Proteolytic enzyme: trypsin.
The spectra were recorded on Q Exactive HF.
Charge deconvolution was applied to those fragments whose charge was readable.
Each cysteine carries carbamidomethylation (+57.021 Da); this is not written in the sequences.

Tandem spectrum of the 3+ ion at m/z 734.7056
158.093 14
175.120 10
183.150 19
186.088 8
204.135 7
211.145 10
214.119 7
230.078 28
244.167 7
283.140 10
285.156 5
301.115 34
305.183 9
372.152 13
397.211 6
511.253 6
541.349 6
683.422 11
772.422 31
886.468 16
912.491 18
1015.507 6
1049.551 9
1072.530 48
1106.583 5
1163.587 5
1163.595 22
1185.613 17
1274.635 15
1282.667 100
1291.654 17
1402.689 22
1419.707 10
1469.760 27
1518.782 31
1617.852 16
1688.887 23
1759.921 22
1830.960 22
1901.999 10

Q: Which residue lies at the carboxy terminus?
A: The residue is arginine (R).

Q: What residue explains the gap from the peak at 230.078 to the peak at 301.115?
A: The gap amounts to 71.037; the matching residue is alanine (A) at residue mass 71.037.

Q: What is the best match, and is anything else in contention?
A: NDAAAAAVVQQGGHGGDAAGPIVR (confident)

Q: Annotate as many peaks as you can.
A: 301.115 (b3+) | 1518.782 (y16+) | 230.078 (b2+) | 1688.887 (y18+) | 1830.960 (y20+) | 1163.595 (y13+) | 1402.689 (y15-NH3+) | 1759.921 (y19+) | 183.150 (internal-PI-CO) | 912.491 (y10+) | 1291.654 (y14+) | 1617.852 (y17+) | 1274.635 (y14-NH3+) | 158.093 (y1-NH3+) | 372.152 (b4+) | 683.422 (y7+) | 1901.999 (y21+) | 175.120 (y1+) | 211.145 (internal-PI) | 1419.707 (y15+) | 1049.551 (y11+) | 186.088 (internal-QG) | 214.119 (internal-AAA) | 541.349 (y5+) | 285.156 (internal-AAAA) | 1106.583 (y12+)

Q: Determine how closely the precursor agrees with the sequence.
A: The calculated m/z comes out at 734.7052, for an error of +0.6 ppm.

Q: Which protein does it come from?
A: Penicillin-binding protein PbpB (pbpB1, A0ABY3Z6D9), residues 516 to 539.